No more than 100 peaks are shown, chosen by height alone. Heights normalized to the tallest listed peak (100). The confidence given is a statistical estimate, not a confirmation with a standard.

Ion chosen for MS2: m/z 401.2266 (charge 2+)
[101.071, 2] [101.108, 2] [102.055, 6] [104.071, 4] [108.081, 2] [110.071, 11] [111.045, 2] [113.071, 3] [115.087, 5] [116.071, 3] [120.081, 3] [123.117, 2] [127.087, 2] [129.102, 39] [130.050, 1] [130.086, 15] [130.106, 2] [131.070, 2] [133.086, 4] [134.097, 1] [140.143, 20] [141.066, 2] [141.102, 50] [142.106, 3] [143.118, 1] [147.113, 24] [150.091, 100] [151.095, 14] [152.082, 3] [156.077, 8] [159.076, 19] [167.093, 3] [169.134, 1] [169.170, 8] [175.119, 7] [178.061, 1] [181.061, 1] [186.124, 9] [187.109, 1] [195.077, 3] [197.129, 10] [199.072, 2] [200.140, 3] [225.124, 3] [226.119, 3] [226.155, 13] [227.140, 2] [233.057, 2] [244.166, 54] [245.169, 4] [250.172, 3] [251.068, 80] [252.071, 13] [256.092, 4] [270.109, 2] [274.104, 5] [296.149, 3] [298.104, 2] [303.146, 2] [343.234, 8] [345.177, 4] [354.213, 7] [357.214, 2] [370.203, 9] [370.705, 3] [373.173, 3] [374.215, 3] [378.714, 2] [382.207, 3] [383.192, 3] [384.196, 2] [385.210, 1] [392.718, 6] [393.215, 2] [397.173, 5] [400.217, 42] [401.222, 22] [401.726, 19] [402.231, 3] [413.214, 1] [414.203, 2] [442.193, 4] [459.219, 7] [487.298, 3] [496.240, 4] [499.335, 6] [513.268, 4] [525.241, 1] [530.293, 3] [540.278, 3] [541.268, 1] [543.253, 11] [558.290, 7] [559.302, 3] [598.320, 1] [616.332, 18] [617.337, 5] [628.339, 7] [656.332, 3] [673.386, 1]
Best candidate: [Carbamidomethyl]-KGTDVPK (moderate, 70%) / K[Carbamidomethyl]GTDVPK (very weak, 5%) / another sequence or form (very weak, 25%)
Assignments, taking the likeliest candidate: 101.108 [imm K], 129.102 [y1-18], 130.086 [y1-17], 130.106 [y1-18+i], 147.113 [y1], 186.124 [b1], 226.119 [b2-17], 226.155 [y2-18], 227.140 [y2-17], 244.166 [y2], 245.169 [y2+i], 256.092 [int GTD-18], 274.104 [int GTD], 343.234 [y3], 373.173 [int GTDV], 392.718 [p-17^2], 442.193 [b4-17], 459.219 [b4], 530.293 [a5], 540.278 [b5-18], 541.268 [b5-17], 558.290 [b5], 598.320 [y6-18], 616.332 [y6], 617.337 [y6+i]

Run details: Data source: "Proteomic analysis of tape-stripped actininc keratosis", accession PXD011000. Source organism: Homo sapiens. Conditions of this sample: material: skin stratum corneum (tape strip); clinical group: normal skin. enzyme=trypsin. Precursors were fragmented using HCD; instrument: Q Exactive.